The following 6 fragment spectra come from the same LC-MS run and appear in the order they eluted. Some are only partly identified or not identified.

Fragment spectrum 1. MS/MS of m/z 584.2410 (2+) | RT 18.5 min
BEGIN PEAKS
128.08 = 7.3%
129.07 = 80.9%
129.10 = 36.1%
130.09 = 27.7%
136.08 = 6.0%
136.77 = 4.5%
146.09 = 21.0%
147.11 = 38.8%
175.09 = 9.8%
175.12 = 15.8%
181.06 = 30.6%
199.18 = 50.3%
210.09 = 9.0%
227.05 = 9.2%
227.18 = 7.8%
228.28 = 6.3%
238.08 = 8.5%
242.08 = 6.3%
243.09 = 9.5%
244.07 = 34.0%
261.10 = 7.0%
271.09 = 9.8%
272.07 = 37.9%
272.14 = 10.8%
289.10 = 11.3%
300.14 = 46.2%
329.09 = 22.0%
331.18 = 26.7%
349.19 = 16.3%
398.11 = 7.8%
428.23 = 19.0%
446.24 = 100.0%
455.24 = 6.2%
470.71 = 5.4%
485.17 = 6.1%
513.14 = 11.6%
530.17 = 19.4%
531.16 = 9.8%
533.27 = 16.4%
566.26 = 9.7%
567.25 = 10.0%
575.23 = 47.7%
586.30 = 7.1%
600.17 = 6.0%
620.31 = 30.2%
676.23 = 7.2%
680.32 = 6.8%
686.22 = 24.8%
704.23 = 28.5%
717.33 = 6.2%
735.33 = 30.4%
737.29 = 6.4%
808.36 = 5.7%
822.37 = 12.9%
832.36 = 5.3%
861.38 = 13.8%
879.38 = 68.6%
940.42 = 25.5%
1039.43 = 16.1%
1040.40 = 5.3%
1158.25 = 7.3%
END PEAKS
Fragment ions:
m/z 129.10: y(1)-H2O
m/z 130.09: y(1)-NH3
m/z 147.11: y(1)
m/z 261.10: a(2)
m/z 271.09: b(2)-H2O
m/z 272.07: b(2)-NH3
m/z 272.14: internal PW[Oxidation]-CO
m/z 289.10: b(2)
m/z 300.14: internal PW[Oxidation]
m/z 329.09: b(3)-NH3
m/z 331.18: y(2)-H2O
m/z 349.19: y(2)
m/z 428.23: y(3)-H2O
m/z 446.24: y(3)
m/z 530.17: b(5)-H2O
m/z 531.16: b(5)-NH3
m/z 533.27: y(4)
m/z 575.23: precursor-H2O^2
m/z 620.31: y(5)
m/z 704.23: b(7)-H2O
m/z 717.33: y(6)-H2O
m/z 735.33: y(6)
m/z 822.37: y(7)
m/z 861.38: y(8)-H2O
m/z 879.38: y(8)
m/z 1039.43: y(9)
Rank 1: QC[Carbamidomethyl]GSDSSPW[Oxidation]K
Reliability: likely, 75%

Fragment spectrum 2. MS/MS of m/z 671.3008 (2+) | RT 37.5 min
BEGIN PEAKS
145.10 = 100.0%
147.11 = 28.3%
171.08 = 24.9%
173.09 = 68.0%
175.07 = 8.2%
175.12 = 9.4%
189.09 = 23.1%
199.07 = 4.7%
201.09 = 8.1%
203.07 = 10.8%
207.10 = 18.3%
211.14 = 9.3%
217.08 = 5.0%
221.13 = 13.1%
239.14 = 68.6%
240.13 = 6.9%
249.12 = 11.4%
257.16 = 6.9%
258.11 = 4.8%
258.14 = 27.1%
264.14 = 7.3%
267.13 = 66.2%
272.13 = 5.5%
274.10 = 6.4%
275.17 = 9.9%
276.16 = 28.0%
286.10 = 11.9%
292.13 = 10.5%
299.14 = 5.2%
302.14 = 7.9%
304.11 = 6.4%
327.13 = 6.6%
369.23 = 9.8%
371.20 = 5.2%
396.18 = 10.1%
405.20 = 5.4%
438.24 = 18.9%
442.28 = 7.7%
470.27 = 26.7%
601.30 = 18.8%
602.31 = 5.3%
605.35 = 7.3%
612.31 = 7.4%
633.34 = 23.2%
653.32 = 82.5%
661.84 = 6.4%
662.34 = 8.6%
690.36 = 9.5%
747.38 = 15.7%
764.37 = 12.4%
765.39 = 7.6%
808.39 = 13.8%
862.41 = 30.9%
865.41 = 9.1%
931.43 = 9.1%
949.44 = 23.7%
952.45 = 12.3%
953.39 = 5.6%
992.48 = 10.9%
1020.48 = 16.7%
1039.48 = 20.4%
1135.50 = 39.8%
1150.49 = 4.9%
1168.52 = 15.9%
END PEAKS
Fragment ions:
m/z 145.10: a(2)
m/z 147.11: y(1)
m/z 173.09: b(2)
m/z 257.16: y(2)-H2O
m/z 258.14: y(2)-NH3
m/z 275.17: y(2)
m/z 286.10: internal ESS-H2O
m/z 302.14: b(3)
m/z 304.11: internal ESS
m/z 438.24: y(3)
m/z 601.30: y(4)
m/z 764.37: y(5)
m/z 865.41: y(6)
m/z 952.45: y(7)
m/z 1039.48: y(8)
m/z 1168.52: y(9)
Rank 1: TAESSTYYYQK picked at isotope +1
Reliability: very likely, 90%
Modifications: none
Chemical formula: C60H85N13O22
Theoretical neutral mass: 1339.5932 Da
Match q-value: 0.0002
Residues the ladder does not order: T1-A2

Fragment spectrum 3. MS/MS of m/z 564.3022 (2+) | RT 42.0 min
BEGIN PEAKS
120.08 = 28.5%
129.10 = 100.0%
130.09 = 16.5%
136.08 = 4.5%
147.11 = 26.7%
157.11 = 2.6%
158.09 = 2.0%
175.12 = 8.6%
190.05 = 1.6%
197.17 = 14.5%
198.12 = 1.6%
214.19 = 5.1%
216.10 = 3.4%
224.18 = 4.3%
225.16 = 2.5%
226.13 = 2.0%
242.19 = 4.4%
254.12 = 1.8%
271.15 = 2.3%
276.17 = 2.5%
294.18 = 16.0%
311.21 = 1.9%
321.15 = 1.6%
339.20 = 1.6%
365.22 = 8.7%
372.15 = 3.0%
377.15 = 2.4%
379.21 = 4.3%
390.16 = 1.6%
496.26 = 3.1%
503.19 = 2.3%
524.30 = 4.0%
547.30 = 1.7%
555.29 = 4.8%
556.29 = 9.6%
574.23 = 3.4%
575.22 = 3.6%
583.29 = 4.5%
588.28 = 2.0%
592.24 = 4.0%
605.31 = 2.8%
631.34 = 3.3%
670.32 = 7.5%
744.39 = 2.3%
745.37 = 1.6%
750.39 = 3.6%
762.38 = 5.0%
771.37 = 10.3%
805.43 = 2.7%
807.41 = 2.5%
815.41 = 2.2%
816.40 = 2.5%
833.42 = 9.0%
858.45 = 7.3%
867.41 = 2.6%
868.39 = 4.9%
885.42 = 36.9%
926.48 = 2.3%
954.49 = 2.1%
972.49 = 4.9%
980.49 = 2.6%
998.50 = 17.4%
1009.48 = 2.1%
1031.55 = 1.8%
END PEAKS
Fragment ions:
m/z 120.08: imm. F
m/z 129.10: y(1)-H2O
m/z 130.09: y(1)-NH3
m/z 147.11: y(1)
m/z 214.19: a(2)
m/z 216.10: internal NT
m/z 224.18: b(2)-H2O
m/z 225.16: b(2)-NH3
m/z 242.19: b(2)
m/z 276.17: y(2)-H2O
m/z 294.18: y(2)
m/z 339.20: b(3)-NH3
m/z 365.22: y(3)
m/z 377.15: internal SSMA
m/z 390.16: internal NTSS
m/z 496.26: y(4)
m/z 555.29: precursor-NH3^2
m/z 583.29: y(5)
m/z 631.34: b(6)
m/z 670.32: y(6)
m/z 762.38: b(7)
m/z 771.37: y(7)
m/z 805.43: a(8)
m/z 815.41: b(8)-H2O
m/z 816.40: b(8)-NH3
m/z 833.42: b(8)
m/z 867.41: y(8)-H2O
m/z 868.39: y(8)-NH3
m/z 885.42: y(8)
m/z 980.49: b(9)
m/z 998.50: y(9)
Rank 1: KINTSSMAFK picked at isotope +1
Reliability: near certain, 99%
Modifications: none
Chemical formula: C49H83N13O15S
Theoretical neutral mass: 1125.5852 Da
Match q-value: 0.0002
Residues the ladder does not order: none

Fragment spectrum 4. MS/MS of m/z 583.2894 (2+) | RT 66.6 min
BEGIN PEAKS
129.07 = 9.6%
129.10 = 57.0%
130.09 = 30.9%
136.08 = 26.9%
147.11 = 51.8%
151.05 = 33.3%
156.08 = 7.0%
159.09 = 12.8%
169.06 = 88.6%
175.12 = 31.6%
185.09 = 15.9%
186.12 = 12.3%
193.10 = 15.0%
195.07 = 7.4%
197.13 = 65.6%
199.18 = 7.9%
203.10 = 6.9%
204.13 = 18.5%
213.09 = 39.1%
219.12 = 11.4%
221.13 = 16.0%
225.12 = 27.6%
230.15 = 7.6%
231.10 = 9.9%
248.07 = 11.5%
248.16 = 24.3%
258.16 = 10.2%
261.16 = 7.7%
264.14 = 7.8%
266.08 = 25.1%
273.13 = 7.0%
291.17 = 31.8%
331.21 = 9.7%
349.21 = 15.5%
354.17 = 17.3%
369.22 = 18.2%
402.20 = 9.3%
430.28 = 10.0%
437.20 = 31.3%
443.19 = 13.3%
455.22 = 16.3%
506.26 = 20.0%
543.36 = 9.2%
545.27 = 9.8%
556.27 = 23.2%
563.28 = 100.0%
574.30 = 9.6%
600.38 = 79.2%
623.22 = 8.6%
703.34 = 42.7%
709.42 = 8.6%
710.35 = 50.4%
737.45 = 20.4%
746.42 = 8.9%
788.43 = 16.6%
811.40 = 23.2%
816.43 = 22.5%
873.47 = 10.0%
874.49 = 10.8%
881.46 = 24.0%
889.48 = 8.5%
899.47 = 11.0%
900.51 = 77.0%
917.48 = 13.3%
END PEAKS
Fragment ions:
m/z 136.08: imm. Y
m/z 175.12: y(1)
m/z 248.07: b(2)-H2O
m/z 266.08: b(2)
m/z 331.21: y(3)
m/z 369.22: y(7)^2
m/z 430.28: y(4)
m/z 543.36: y(5)
m/z 600.38: y(6)
m/z 623.22: b(5)
m/z 737.45: y(7)
m/z 900.51: y(8)
Rank 1: ENYHGLVGVR and a sodium ion in place of a proton (+21.982 Da), position not fixed by the fragments
Reliability: very likely, 90%

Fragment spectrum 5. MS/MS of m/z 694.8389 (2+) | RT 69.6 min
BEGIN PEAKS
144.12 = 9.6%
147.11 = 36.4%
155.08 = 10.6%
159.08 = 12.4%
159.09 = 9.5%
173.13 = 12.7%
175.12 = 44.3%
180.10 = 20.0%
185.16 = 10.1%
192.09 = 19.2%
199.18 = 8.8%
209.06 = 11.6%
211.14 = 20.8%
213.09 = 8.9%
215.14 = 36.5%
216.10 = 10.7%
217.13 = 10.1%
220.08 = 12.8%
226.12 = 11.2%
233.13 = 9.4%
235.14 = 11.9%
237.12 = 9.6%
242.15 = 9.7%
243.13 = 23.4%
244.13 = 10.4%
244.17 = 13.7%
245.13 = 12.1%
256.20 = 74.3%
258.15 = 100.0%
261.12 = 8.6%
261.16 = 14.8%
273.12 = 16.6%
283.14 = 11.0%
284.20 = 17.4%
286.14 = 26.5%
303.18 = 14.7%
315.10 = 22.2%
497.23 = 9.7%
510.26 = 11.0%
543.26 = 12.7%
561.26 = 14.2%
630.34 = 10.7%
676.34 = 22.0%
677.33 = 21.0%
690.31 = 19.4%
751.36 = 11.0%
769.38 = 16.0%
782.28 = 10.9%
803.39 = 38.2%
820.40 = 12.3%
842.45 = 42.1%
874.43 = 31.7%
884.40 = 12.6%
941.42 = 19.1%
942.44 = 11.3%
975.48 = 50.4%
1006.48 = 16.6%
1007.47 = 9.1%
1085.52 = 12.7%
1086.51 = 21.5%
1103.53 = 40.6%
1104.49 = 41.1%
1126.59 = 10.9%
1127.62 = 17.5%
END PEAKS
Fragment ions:
m/z 175.12: y(1)
m/z 258.15: a(2)
m/z 286.14: b(2)
m/z 303.18: y(2)
m/z 497.23: b(4)-H2O
m/z 561.26: y(4)
m/z 690.31: y(5)
m/z 803.39: y(6)
m/z 874.43: y(7)
m/z 975.48: y(8)
m/z 1085.52: y(9)-H2O
m/z 1103.53: y(9)
Rank 1: [Carbamidomethyl]-DLQTALEEEQR
Reliability: toss-up, 45%
Other contenders: D[Carbamidomethyl]LQTALEEEQR, long shot, 25%

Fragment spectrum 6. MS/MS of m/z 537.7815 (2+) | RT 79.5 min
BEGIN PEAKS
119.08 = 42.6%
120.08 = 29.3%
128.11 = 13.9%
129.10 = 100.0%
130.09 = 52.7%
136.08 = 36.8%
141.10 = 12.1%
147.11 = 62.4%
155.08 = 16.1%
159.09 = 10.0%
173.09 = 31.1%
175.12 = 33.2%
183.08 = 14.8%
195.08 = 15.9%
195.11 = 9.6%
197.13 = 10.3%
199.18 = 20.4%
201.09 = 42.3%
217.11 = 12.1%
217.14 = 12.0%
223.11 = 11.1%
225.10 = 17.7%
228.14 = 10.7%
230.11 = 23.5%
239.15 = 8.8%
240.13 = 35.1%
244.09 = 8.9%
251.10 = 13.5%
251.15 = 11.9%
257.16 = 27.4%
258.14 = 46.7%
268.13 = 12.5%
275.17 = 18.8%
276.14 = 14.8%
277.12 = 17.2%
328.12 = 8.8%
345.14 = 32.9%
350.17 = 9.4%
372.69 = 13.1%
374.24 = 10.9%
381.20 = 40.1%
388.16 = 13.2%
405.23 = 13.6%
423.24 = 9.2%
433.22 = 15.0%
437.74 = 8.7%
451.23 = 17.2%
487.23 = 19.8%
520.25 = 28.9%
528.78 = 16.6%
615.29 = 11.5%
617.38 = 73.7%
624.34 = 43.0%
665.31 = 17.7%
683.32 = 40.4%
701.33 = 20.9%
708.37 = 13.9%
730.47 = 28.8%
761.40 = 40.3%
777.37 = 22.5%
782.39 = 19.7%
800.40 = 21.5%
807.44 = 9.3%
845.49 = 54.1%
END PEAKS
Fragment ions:
m/z 129.10: y(1)-H2O
m/z 130.09: y(1)-NH3
m/z 136.08: imm. Y
m/z 147.11: y(1)
m/z 173.09: a(2)
m/z 183.08: b(2)-H2O
m/z 201.09: b(2)
m/z 217.11: b(4)-H2O^2
m/z 223.11: internal SY-CO
m/z 225.10: internal HS
m/z 228.14: internal VQ
m/z 251.10: internal SY
m/z 251.15: internal IH
m/z 257.16: y(2)-H2O
m/z 258.14: y(2)-NH3
m/z 275.17: y(2)
m/z 350.17: internal SYV
m/z 372.69: y(6)-NH3^2
m/z 374.24: y(3)
m/z 381.20: y(6)^2
m/z 388.16: internal HSY
m/z 423.24: a(4)
m/z 433.22: b(4)-H2O
m/z 437.74: y(7)^2
m/z 451.23: b(4)
m/z 487.23: internal HSYV
m/z 520.25: b(5)-H2O
m/z 528.78: precursor-H2O^2
m/z 624.34: y(5)
m/z 683.32: b(6)-H2O
m/z 701.33: b(6)
m/z 761.40: y(6)
m/z 782.39: b(7)-H2O
m/z 800.40: b(7)
Rank 1: EAIHSYVQK
Reliability: near certain, 99%
Modifications: none
Chemical formula: C48H75N13O15
Theoretical neutral mass: 1073.5506 Da
Mass error: -2.0 ppm
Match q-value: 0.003
Specificity: one end was not made by the enzyme
Residues the ladder does not order: E1-A2, S5-Y6

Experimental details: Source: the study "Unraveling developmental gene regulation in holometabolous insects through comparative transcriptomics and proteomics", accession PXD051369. The sample is from Bombyx mori. Recorded for this sample: material: whole animal; time: pupa, day 3 post-pupation; stage: pupa. The peptides come from proteins digested with trypsin. The fragmentation method was HCD, and the measurements were made on Orbitrap Exploris 480.